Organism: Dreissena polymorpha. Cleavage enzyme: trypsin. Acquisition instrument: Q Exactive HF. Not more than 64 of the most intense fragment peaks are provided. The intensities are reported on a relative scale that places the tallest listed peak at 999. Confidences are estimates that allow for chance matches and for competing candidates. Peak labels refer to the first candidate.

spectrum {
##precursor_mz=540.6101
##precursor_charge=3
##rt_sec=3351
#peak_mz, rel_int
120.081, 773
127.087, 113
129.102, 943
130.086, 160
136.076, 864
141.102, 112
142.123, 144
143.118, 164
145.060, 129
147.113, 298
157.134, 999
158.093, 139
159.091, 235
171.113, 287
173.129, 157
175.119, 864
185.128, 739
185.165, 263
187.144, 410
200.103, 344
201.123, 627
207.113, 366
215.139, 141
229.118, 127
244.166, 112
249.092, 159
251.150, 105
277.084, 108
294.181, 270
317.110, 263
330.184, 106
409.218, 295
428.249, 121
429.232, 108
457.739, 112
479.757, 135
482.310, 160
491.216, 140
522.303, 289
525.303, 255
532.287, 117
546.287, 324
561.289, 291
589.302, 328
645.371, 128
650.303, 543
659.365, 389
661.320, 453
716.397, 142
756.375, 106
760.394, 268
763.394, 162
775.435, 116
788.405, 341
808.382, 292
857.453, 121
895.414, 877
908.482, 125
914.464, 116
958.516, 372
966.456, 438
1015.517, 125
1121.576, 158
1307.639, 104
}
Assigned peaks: 157.134 (a(2)); 175.119 (y(1)); 136.076 (Y immonium); 185.128 (b(2)); 659.365 (y(5)); 958.516 (y(8)); 788.405 (y(6)); 409.218 (y(3)); 561.289 (y(9)++); 522.303 (y(4)); 1121.576 (y(9)); 158.093 (y(1)-NH3); 479.757 (y(8)++); 330.184 (y(5)++); 1307.639 (y(11))
Call: IAQADYGLEHLAYR
Match confidence: 99%
Modified residues: none | Molecular formula: C73H110N20O22 | Matched intensity: 33% | Backbone bonds with an ion: 9 of 13 | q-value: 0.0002 | Protein's organism: Dreissena polymorpha | Measured neutral mass: 1618.808 Da | Residues whose order the peaks leave open: I1-A2, A4-D5, G7-L8, A12-Y13